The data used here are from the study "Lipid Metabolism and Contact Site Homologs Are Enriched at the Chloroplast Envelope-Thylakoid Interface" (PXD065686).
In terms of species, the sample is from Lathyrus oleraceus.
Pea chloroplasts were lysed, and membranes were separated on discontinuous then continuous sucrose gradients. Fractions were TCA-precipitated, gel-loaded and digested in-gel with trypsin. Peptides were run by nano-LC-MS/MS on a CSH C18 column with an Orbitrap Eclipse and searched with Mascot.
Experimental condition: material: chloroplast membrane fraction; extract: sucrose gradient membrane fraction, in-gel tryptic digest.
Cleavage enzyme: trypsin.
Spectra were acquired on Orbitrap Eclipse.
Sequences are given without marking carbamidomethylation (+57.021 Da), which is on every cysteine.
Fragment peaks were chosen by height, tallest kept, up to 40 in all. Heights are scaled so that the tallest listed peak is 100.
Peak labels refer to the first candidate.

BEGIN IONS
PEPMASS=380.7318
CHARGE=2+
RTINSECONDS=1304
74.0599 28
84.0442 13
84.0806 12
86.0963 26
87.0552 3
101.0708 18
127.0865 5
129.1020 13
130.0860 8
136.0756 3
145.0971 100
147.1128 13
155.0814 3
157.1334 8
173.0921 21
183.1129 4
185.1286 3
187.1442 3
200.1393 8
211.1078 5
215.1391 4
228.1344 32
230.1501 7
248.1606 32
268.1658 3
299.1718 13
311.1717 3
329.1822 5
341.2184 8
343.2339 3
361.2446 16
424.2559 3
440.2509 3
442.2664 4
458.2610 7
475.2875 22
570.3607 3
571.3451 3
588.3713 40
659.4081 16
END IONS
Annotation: 147.1128 is y1+; 248.1606 is y2+; 361.2446 is y3+; 475.2875 is y4+; 588.3713 is y5+; 659.4081 is y6+; 173.0921 is b2+; 129.1020 is y1-H2O+; 130.0860 is y1-NH3+; 230.1501 is y2-H2O+; 343.2339 is y3-H2O+; 458.2610 is y4-NH3+; 570.3607 is y5-H2O+; 571.3451 is y5-NH3+; 155.0814 is b2-H2O+; 268.1658 is b3-H2O+; 74.0599 is a1+; 145.0971 is a2+; 157.1334 is internal AL-CO; 185.1286 is internal AL; 187.1442 is internal LT-CO; 200.1393 is internal LN-CO; 215.1391 is internal LT; 228.1344 is internal LN; 299.1718 is internal ALN; 311.1717 is internal NLT-H2O; 329.1822 is internal NLT; 341.2184 is internal LNL; 442.2664 is internal LNLT; 84.0806 is imm K-NH3; 86.0963 is imm L/I; 87.0552 is imm N
Rank 1: TALNLTK
How sure: 99%
Competing matches: none in contention
Chemical formula: C33H61N9O11; Calculated mass: 759.4491 Da; Explained intensity: 90%; Bonds covered: 6 of 6; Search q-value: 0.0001; Species: Pisum sativum